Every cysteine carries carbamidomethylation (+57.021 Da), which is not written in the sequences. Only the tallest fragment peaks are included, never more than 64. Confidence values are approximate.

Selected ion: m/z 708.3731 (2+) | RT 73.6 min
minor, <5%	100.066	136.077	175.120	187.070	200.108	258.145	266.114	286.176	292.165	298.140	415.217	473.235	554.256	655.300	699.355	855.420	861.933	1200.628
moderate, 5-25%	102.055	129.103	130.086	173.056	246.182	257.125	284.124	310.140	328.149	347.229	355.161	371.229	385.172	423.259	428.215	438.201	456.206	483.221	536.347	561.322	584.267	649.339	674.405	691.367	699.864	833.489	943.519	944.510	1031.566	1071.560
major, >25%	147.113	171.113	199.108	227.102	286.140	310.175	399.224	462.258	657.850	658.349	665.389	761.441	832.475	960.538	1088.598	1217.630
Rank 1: none found
Precursor neutral mass: 1414.732 Da

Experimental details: Proteolysis was carried out with trypsin. The measurements were made on Q Exactive.